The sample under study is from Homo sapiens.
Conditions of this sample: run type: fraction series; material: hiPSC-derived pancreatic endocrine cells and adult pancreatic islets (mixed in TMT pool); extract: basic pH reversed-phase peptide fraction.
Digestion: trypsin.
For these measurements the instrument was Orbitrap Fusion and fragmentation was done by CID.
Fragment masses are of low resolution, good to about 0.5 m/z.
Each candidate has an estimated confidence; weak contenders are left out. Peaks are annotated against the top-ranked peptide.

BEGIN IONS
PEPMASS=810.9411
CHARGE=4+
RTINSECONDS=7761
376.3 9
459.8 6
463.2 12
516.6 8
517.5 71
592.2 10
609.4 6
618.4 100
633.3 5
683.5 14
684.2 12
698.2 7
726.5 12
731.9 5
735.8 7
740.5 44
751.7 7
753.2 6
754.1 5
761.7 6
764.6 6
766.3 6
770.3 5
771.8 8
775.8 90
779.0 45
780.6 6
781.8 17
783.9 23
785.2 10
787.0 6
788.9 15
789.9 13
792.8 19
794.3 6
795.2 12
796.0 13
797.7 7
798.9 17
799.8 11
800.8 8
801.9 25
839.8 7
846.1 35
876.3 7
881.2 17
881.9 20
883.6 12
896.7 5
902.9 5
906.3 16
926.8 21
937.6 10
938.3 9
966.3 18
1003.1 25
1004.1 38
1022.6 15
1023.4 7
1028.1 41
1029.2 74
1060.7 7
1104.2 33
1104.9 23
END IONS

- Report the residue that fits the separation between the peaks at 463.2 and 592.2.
  The gap amounts to 129.0; the matching residue is glutamate (E) at residue mass 129.0.

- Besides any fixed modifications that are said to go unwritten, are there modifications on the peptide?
  Yes; a TMT 6/10/11-plex tag on the N-terminus, a TMT 6/10/11-plex tag on K3, a TMT 6/10/11-plex tag on K14 and a TMT 6/10/11-plex tag on K22.

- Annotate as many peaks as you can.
  376.3 = y1+ +K[TMT6plex], 463.2 = y2+ +S, 592.2 = y3+ +E, 906.3 = y6+ +SNL, 846.1 = y12++, 881.9 = y13++ +A, 938.3 = y14++ +L, 1004.1 = y15++ +M, 1104.9 = y17++ +SD, 966.3 = y21+++, 459.8 = b4++, 517.5 = b5++ +D, 618.4 = b7++ +SD, 740.5 = b9++ +ML, 775.8 = b10++ +A, 839.8 = b12++ +AG, 779.0 = b16+++

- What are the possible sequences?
  [TMT6plex]-DSK[TMT6plex]EDSDMLAAGGK[TMT6plex]IESNLESK[TMT6plex] - 99%

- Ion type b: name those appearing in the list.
  b4, b5, b7, b9, b10, b12 and b16.

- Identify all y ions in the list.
  y1, y2, y3, y6, y12, y13, y14, y15, y17 and y21.

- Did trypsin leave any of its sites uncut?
  Missed after K3 and K14; count 2.

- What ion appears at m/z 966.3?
  What appears at m/z 966.3 is y21+++, namely the last 21 residues (SKEDSDMLAAGGKIESNLESK), charge 3+.